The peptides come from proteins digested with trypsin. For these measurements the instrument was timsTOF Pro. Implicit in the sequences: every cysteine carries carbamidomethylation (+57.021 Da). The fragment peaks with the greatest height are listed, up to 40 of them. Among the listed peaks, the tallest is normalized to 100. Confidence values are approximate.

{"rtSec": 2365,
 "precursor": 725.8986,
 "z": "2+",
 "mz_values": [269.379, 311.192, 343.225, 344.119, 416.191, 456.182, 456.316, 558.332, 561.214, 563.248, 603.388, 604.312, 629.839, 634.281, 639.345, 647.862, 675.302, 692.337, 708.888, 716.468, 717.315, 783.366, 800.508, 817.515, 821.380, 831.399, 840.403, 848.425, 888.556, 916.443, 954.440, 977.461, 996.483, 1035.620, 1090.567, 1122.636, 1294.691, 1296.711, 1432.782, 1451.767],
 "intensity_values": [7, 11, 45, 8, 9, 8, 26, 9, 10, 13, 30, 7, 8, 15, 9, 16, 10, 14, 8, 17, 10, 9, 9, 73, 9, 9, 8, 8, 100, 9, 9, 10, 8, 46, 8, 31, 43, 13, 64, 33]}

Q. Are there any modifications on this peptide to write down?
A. Nope.

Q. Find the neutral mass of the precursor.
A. The m/z less the proton mass (1.00728), all multiplied by 2, is 1449.783 Da.

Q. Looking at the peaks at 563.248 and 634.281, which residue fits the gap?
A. The peaks are 71.033 apart, matching alanine (A) with residue mass 71.037.

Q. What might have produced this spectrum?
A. GVGDSFATLFLPVK
Probability: 0.99

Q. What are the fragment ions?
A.
888.556 → y8
817.515 → y7
1035.620 → y9
1294.691 → y12
1122.636 → y10
603.388 → y5
456.316 → y4
716.468 → y6
647.862 → y12^2
634.281 → b7
563.248 → b6
977.461 → b10-H2O
717.315 → b8-H2O
639.345 → y12-NH3^2
1090.567 → b11-H2O
848.425 → b9

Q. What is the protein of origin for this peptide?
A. NAD(P)-binding domain-containing protein (PDIGIT_LOCUS2380, A0A9W4XI38), residues 156 to 169.